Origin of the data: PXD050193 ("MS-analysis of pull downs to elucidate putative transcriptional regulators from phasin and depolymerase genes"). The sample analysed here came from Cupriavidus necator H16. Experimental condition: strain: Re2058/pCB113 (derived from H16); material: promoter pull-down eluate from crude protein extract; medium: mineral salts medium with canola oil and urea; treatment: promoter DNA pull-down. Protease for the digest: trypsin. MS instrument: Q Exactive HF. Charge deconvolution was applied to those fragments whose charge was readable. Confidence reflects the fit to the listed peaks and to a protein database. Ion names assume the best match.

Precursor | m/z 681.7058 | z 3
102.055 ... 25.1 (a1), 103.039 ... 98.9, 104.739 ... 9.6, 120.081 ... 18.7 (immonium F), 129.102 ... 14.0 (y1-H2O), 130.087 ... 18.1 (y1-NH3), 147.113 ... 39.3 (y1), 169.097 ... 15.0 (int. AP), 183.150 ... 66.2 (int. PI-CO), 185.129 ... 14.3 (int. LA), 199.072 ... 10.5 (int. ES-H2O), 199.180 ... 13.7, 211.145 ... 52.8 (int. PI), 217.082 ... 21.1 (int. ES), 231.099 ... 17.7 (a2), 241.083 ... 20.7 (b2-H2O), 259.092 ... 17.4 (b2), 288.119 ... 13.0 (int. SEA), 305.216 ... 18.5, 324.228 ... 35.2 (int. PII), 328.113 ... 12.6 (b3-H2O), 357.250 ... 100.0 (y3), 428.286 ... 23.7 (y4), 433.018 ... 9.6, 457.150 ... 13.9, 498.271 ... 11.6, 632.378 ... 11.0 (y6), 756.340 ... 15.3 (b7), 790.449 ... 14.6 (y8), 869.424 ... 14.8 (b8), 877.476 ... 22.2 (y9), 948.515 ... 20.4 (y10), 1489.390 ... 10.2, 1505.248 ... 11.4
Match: EESEAPIILLASGTGFAPIK
P(correct): 0.99
Modifications: none
Elemental formula: C93H151N21O30
Share of listed intensity explained: 76%
Bonds covered: 10 of 19
Source protein: 2-Polyprenylphenol hydroxylase (H16_A3024, Q0K7C2)
Position in protein: 207-226
Organism: Cupriavidus necator
Observed mass: 2042.096 Da
Residues the ladder does not order: S3-I7, G13-T14, G15-F16, P18-I19